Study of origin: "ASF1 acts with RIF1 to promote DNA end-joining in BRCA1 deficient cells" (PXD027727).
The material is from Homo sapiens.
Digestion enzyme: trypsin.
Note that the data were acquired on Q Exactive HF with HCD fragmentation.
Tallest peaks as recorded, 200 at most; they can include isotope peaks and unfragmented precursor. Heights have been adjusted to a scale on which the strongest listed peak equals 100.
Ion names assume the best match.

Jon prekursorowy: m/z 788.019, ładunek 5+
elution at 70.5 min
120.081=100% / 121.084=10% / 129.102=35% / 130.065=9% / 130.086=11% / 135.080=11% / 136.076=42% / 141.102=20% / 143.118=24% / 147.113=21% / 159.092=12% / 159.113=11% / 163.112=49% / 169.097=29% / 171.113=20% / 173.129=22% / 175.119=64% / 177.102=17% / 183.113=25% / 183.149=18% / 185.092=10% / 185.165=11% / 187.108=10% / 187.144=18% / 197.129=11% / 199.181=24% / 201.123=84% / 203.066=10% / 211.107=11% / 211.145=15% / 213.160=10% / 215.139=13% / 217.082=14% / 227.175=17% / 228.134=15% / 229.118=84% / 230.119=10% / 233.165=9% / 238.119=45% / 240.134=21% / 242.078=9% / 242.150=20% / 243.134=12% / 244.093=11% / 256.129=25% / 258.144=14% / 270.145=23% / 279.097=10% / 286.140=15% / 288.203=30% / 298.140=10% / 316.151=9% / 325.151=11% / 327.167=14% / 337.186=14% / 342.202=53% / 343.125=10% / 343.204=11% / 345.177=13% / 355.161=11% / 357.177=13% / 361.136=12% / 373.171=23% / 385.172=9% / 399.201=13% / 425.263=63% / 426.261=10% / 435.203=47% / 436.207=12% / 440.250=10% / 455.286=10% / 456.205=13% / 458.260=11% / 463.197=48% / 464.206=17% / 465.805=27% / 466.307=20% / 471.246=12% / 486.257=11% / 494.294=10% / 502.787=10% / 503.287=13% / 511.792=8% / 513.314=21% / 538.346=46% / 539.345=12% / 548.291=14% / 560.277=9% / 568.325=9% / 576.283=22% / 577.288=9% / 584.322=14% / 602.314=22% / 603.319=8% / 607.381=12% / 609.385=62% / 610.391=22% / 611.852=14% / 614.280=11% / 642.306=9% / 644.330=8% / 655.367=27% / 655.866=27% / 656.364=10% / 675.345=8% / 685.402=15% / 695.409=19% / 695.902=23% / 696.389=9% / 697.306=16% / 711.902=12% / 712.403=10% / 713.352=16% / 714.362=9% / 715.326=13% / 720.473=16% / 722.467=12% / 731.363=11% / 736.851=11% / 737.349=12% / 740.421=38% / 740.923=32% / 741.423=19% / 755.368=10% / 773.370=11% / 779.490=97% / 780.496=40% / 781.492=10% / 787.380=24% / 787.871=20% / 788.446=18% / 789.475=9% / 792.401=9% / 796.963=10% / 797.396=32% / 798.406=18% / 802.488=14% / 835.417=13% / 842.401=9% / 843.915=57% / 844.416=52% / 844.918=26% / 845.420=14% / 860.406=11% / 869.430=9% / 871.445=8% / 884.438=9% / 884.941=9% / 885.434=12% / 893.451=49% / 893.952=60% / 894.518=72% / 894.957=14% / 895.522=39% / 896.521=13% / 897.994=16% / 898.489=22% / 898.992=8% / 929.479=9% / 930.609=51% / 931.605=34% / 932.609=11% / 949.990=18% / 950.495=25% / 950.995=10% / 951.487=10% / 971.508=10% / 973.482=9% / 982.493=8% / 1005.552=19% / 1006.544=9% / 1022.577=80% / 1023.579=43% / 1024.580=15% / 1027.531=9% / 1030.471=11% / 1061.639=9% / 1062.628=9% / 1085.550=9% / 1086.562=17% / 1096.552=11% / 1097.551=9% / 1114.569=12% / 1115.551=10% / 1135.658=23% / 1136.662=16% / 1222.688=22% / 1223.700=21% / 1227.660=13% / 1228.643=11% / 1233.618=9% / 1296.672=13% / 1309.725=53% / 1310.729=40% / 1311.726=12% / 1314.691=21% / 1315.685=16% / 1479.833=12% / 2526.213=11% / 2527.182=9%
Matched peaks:
175.119  y1
288.203  y2
425.263  y3
538.346  y4
609.385  y5
722.467  y6
779.490  y7
894.518  y8
1022.577  y9
511.792  y9^2
1135.658  y10
1222.688  y11
611.852  y11^2
1309.725  y12
655.367  y12^2
711.902  y13^2
1479.833  y14
740.421  y14^2
796.963  y15^2
897.994  y17^2
229.118  b2
342.202  b3
455.286  b4
584.322  b5
1027.531  b9
1114.569  b10
1227.660  b11
1314.691  b12
1005.552  y9-17
502.787  y9-18^2
211.107  b2-18
1096.552  b10-18
1296.672  b12-18
201.123  a2
238.119  int SPA-18
240.134  int GSL-18
242.150  int GLA
256.129  int SPA
258.144  int GSL
286.140  int DLG
298.140  int LSD-18
316.151  int LSD
345.177  int GSLS
357.177  int LQD
361.136  int GSDT
373.171  int SDLG
471.246  int DLLE
230.119  b2 13C
343.204  b3 13C
539.345  y4 13C
610.391  y5 13C
655.866  y12^2 13C
656.364  y12^2 13C2
712.403  y13^2 13C
740.923  y14^2 13C
741.423  y14^2 13C2
780.496  y7 13C
895.522  y8 13C
896.521  y8 13C2
898.489  y17^2 13C
898.992  y17^2 13C2
1023.579  y9 13C
1024.580  y9 13C2
1097.551  b10-18 13C
1136.662  y10 13C
1223.700  y11 13C
1310.729  y12 13C
1311.726  y12 13C2
1315.685  b12 13C
Proposed peptide: LDLLEEKEGSLSPASVGSDTLSDLGISSLQDGLALHIR, probability 98%
Formula: C169H283N45O62
Calculated monoisotopic mass: 3935.0375 Da
Cleavages seen: 24 of 37
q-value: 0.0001
Taxon: Homo sapiens
Neutral mass: 3935.059 Da
Order taken from the database: L1-D2, E6-G9, P13-L21, S22-D23